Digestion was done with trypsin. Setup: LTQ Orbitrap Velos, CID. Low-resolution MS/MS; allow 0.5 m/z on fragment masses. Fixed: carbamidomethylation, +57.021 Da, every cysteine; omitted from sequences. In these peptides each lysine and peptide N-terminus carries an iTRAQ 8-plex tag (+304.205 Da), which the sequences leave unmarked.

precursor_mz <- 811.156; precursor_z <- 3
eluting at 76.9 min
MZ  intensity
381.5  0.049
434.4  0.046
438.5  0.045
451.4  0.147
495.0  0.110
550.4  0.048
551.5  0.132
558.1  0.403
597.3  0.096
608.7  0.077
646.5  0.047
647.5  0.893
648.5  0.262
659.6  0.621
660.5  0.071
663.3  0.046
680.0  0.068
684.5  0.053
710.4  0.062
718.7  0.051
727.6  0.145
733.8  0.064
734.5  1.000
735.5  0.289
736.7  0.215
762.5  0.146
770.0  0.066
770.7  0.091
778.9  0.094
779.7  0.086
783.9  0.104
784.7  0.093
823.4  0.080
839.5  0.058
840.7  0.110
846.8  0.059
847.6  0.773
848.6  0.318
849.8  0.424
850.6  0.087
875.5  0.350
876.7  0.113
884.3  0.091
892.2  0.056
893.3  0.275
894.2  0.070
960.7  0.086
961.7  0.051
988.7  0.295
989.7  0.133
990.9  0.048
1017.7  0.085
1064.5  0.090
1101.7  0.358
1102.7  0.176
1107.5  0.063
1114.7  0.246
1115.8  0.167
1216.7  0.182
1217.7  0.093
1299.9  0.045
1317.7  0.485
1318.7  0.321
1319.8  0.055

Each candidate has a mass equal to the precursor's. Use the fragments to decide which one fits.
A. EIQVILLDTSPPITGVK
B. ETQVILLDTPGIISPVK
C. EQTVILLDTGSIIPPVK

ETQVILLDTPGIISPVK, candidate B.

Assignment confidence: confident
Marked peaks: 451.4 -> y1, 495.0 -> b6++, 550.4 -> y2, 551.5 -> b7++, 558.1 -> y8++, 608.7 -> y9++, 647.5 -> y3, 648.5 -> y3 M+1, 659.6 -> b9++, 663.3 -> b3, 727.6 -> b11-H2O++, 734.5 -> y4, 735.5 -> y4 M+1, 762.5 -> b4, 778.9 -> y12++, 840.7 -> b13-H2O++, 847.6 -> y5, 848.6 -> y5 M+1, 849.8 -> b13++, 875.5 -> b5, 884.3 -> b14-H2O++, 893.3 -> b14++, 960.7 -> y6, 961.7 -> y6 M+1, 988.7 -> b6, 989.7 -> b6 M+1, 1017.7 -> y7, 1101.7 -> b7, 1102.7 -> b7 M+1, 1114.7 -> y8, 1115.8 -> y8 M+1, 1216.7 -> b8, 1217.7 -> b8 M+1, 1299.9 -> b9-H2O, 1317.7 -> b9, 1318.7 -> b9 M+1